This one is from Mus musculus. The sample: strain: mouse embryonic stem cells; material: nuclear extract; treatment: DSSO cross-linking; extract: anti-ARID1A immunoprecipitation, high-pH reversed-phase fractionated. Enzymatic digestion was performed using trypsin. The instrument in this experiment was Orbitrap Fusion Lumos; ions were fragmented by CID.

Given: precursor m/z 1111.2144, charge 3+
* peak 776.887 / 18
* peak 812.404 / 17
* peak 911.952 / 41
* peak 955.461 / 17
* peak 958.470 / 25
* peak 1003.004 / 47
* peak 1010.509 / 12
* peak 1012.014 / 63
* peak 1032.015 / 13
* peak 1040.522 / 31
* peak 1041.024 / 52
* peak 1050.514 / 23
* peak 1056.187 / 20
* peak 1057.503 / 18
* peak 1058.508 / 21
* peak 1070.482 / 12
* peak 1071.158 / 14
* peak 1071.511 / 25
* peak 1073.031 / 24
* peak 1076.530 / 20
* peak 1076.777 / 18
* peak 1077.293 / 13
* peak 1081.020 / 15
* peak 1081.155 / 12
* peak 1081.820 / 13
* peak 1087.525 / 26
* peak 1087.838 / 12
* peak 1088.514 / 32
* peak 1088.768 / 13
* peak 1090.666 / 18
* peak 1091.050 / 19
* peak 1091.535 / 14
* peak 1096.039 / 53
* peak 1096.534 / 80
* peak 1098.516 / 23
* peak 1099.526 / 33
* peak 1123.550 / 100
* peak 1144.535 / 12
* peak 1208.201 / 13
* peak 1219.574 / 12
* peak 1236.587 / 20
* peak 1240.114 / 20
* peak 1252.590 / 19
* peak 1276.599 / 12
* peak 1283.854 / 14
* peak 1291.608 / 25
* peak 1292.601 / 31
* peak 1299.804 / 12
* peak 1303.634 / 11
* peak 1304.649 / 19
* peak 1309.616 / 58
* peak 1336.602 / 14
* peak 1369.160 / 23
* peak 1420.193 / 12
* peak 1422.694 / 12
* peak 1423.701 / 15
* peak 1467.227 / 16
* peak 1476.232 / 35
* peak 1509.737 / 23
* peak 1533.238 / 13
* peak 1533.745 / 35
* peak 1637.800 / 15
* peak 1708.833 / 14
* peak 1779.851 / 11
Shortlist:
#1 FNQAIAHPGEM[+15.9949]VGALAAQSLGEPATQMTLNTF 65%
#2 FNQAIAHP[+15.9949]GEMVGALAAQSLGEPATQMTLNTF 20%
#3 another sequence or form 15%
Protein match: DNA-directed RNA polymerase II subunit RPB1 (Polr2a, P08775) | Protein positions: 1076-1107 | Species: Mus musculus
Annotated peaks under the best match:
* peak 776.887 / 18 = b15++
* peak 812.404 / 17 = b16++
* peak 911.952 / 41 = b18++
* peak 955.461 / 17 = y8+
* peak 958.470 / 25 = ?
* peak 1003.004 / 47 = b20-H2O++
* peak 1010.509 / 12 = ?
* peak 1012.014 / 63 = b20++
* peak 1032.015 / 13 = b21-NH3++
* peak 1040.522 / 31 = b21++
* peak 1041.024 / 52 = b21++ isotope
* peak 1050.514 / 23 = ?
* peak 1056.187 / 20 = ?
* peak 1057.503 / 18 = ?
* peak 1058.508 / 21 = ?
* peak 1070.482 / 12 = ?
* peak 1071.158 / 14 = ?
* peak 1071.511 / 25 = ?
* peak 1073.031 / 24 = ?
* peak 1076.530 / 20 = ?
* peak 1076.777 / 18 = ?
* peak 1077.293 / 13 = ?
* peak 1081.020 / 15 = ?
* peak 1081.155 / 12 = ?
* peak 1081.820 / 13 = ?
* peak 1087.525 / 26 = ?
* peak 1087.838 / 12 = ?
* peak 1088.514 / 32 = ?
* peak 1088.768 / 13 = ?
* peak 1090.666 / 18 = ?
* peak 1091.050 / 19 = ?
* peak 1091.535 / 14 = ?
* peak 1096.039 / 53 = b22-H2O++
* peak 1096.534 / 80 = b22-NH3++
* peak 1098.516 / 23 = ?
* peak 1099.526 / 33 = ?
* peak 1123.550 / 100 = y10+
* peak 1144.535 / 12 = ?
* peak 1208.201 / 13 = ?
* peak 1219.574 / 12 = ?
* peak 1236.587 / 20 = ?
* peak 1240.114 / 20 = ?
* peak 1252.590 / 19 = y11+
* peak 1276.599 / 12 = ?
* peak 1283.854 / 14 = ?
* peak 1291.608 / 25 = y12-H2O+
* peak 1292.601 / 31 = y12-NH3+
* peak 1299.804 / 12 = ?
* peak 1303.634 / 11 = b26++
* peak 1304.649 / 19 = b13-CH4SO+
* peak 1309.616 / 58 = y12+
* peak 1336.602 / 14 = ?
* peak 1369.160 / 23 = b27++
* peak 1420.193 / 12 = ?
* peak 1422.694 / 12 = y13+
* peak 1423.701 / 15 = y13+ isotope
* peak 1467.227 / 16 = b29-H2O++
* peak 1476.232 / 35 = b29++
* peak 1509.737 / 23 = y14+
* peak 1533.238 / 13 = b30++
* peak 1533.745 / 35 = b30++ isotope
* peak 1637.800 / 15 = y15+
* peak 1708.833 / 14 = y16+
* peak 1779.851 / 11 = y17+